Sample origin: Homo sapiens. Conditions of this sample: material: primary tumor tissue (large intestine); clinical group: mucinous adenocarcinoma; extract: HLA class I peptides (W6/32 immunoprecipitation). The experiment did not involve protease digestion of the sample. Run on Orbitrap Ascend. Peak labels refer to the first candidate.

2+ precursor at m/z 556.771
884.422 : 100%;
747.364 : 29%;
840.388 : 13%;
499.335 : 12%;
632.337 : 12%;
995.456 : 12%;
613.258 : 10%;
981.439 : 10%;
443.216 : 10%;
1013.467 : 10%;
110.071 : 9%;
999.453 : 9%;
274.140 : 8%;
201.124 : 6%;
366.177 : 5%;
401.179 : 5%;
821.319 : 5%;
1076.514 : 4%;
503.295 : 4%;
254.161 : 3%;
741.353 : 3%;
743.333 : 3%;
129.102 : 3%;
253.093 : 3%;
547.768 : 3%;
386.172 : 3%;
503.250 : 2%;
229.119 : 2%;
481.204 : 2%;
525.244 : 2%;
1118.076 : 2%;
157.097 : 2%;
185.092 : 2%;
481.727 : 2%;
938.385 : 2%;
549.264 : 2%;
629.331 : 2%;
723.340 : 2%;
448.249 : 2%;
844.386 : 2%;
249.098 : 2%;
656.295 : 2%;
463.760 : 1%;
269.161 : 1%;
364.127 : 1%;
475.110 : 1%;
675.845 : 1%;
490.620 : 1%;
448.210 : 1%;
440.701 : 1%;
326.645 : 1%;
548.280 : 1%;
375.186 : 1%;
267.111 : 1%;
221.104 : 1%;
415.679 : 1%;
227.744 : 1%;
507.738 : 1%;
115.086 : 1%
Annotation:
- y4+, 503.295
- y5+ +E, 632.337
- y6+ +D, 747.364
- y7+ +H, 884.422
- y8+ +E, 1013.467
- b2+ +VE, 229.119
- b3+ +H, 366.177
- b4+ +D, 481.204
- b7++ +ENR, 440.701
- b8+ +T, 981.439
- y8-H2O+, 995.456
- a2+, 201.124
- parent-H2O++, 547.768
- EH-H2O internal, 249.098
- HD internal, 253.093
- EH internal, 267.111
- immonium H, 110.071
Match: VEHDENRTI, very strong
Mods: none | Elemental formula: C45H73N15O18 | Calculated monoisotopic mass: 1111.5258 Da | Bonds covered: 7 of 8 | Protein: Histone-lysine N-methyltransferase 2A (KMT2A, Q03164) | Location: 2087-2095 | Protein's organism: Homo sapiens